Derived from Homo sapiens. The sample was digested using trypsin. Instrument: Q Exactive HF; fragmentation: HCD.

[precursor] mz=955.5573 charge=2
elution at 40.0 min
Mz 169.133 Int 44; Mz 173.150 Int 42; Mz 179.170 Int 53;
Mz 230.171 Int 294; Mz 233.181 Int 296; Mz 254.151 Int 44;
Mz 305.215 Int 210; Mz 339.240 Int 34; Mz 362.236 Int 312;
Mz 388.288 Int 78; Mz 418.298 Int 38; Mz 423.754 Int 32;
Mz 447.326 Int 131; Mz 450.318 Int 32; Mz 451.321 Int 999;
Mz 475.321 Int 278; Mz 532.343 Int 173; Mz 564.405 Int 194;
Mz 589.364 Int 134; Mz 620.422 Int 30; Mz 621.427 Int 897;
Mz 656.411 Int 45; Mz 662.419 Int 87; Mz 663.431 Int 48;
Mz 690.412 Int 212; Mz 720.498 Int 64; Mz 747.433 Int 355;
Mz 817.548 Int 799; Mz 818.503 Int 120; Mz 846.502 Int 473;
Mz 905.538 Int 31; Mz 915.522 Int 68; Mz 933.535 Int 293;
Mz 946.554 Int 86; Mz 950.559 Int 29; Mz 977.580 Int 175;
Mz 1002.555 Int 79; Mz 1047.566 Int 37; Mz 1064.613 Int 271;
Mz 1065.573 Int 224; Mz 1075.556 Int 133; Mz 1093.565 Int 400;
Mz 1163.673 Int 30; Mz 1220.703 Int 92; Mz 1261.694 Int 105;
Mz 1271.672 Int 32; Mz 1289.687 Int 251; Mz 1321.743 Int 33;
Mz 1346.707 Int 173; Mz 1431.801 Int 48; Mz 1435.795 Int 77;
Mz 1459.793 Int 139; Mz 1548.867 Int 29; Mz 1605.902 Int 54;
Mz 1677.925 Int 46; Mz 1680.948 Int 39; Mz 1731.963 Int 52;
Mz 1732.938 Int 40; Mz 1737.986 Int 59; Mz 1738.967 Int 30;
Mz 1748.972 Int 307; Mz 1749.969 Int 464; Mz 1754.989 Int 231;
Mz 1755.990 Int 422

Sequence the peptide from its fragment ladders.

The precursor m/z of 955.5573 at charge 2+ translates to a neutral mass of 1909.100 Da.

From a start of water plus a proton (19.018), the y ions read from the C-terminal end:
y1 451.321: +432.303 = K(+304.21)
y2 564.405: +113.084 = L/I
y3 621.427: +57.022 = G
y4 720.498: +99.071 = V
y5 817.548: +97.050 = P
y6 977.580: +160.032 = C(+57.02)
y7 1064.613: +87.033 = S
y8 1163.673: +99.060 = V
y9 1220.703: +57.030 = G
y10 1321.743: +101.040 = T
y 1435.795: +114.052 = a gap consistent with N, or G + G
y 1548.867: +113.072 = L/I
From the last y ion to the intact peptide (MH+): 361.24 = G with the terminal +304.21

b series read N-terminus first; origin at a proton (1.007):
b1 362.236: +361.229 = G with the terminal +304.21
b2 475.321: +113.085 = L/I
b3 532.343: +57.022 = G
b4 589.364: +57.021 = G
b5 690.412: +101.048 = T
b6 747.433: +57.021 = G
b7 846.502: +99.069 = V
b8 933.535: +87.033 = S
b9 1093.565: +160.030 = C(+57.02)
b11 1289.687: +196.122 = a gap, perhaps P + V
b12 1346.707: +57.020 = G
b13 1459.793: +113.086 = L/I
Last b -> MH+ - H2O (whole peptide): 432.30 = K(+304.21)

We match the spectrum to (+304.21)-GLGGTGVSC(+57.02)PVGIK(+304.21), calculated mass 1909.095 Da. These steps cannot tell L from I.

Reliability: 0.99
Fragment annotation:
254.15	int PVG
305.22	intact tag
362.24	b1
447.33	a2
451.32	y1
475.32	b2
532.34	b3
564.41	y2
589.36	b4
621.43	y3
662.42	a5
690.41	b5
720.50	y4
747.43	b6
817.55	y5
818.50	a7
846.50	b7
905.54	a8
915.52	b8-H2O
933.54	b8
946.55	prec-H2O²⁺
977.58	y6
1064.61	y7
1065.57	a9
1075.56	b9-H2O
1093.57	b9
1163.67	y8
1220.70	y9
1261.69	a11
1271.67	b11-H2O
1289.69	b11
1321.74	y10
1346.71	b12
1431.80	a13
1435.80	y12
1459.79	b13
1548.87	y13